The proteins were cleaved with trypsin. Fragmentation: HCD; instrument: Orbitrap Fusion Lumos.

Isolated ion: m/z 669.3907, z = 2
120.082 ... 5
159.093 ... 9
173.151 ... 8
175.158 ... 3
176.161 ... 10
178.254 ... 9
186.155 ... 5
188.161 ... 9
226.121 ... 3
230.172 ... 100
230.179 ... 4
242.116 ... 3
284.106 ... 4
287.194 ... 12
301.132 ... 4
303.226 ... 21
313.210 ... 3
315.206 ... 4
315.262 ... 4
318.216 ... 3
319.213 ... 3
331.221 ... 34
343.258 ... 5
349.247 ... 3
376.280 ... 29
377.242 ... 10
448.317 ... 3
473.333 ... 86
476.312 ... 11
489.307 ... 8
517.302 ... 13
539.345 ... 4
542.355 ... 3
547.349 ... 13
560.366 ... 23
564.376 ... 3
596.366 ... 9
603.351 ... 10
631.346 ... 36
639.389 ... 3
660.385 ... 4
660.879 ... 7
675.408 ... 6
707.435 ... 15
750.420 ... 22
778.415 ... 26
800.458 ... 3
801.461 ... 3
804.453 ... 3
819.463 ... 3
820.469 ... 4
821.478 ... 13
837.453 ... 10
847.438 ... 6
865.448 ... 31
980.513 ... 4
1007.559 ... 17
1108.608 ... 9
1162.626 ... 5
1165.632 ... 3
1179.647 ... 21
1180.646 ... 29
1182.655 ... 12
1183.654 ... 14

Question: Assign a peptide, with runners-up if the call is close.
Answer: (+229.16)-TWNFSPK(+229.16) (high)

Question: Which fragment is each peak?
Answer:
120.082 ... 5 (immonium F)
159.093 ... 9 (immonium W)
173.151 ... 8 (unassigned)
175.158 ... 3 (unassigned)
176.161 ... 10 (unassigned)
178.254 ... 9 (unassigned)
186.155 ... 5 (unassigned)
188.161 ... 9 (unassigned)
226.121 ... 3 (unassigned)
230.172 ... 100 (whole tag)
230.179 ... 4 (unassigned)
242.116 ... 3 (unassigned)
284.106 ... 4 (unassigned)
287.194 ... 12 (unassigned)
301.132 ... 4 (WN internal)
303.226 ... 21 (a1)
313.210 ... 3 (unassigned)
315.206 ... 4 (unassigned)
315.262 ... 4 (unassigned)
318.216 ... 3 (unassigned)
319.213 ... 3 (unassigned)
331.221 ... 34 (b1)
343.258 ... 5 (unassigned)
349.247 ... 3 (unassigned)
376.280 ... 29 (y1)
377.242 ... 10 (unassigned)
448.317 ... 3 (unassigned)
473.333 ... 86 (y2)
476.312 ... 11 (unassigned)
489.307 ... 8 (a2)
517.302 ... 13 (b2)
539.345 ... 4 (unassigned)
542.355 ... 3 (y3-H2O)
547.349 ... 13 (unassigned)
560.366 ... 23 (y3)
564.376 ... 3 (unassigned)
596.366 ... 9 (unassigned)
603.351 ... 10 (a3)
631.346 ... 36 (b3)
639.389 ... 3 (unassigned)
660.385 ... 4 (p-H2O++)
660.879 ... 7 (p-NH3++)
675.408 ... 6 (unassigned)
707.435 ... 15 (y4)
750.420 ... 22 (a4)
778.415 ... 26 (b4)
800.458 ... 3 (unassigned)
801.461 ... 3 (unassigned)
804.453 ... 3 (y5-NH3)
819.463 ... 3 (unassigned)
820.469 ... 4 (unassigned)
821.478 ... 13 (y5)
837.453 ... 10 (a5)
847.438 ... 6 (b5-H2O)
865.448 ... 31 (b5)
980.513 ... 4 (unassigned)
1007.559 ... 17 (y6)
1108.608 ... 9 (unassigned)
1162.626 ... 5 (unassigned)
1165.632 ... 3 (unassigned)
1179.647 ... 21 (unassigned)
1180.646 ... 29 (unassigned)
1182.655 ... 12 (unassigned)
1183.654 ... 14 (unassigned)

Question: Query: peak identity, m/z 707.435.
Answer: m/z 707.435: y4, the last 4 residues (FSPK), charge 1+.

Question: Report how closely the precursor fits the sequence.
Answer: Theoretical m/z = 669.3845, thus error = +9.2 ppm.

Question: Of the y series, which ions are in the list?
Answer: y1, y2, y3, y4, y5 and y6.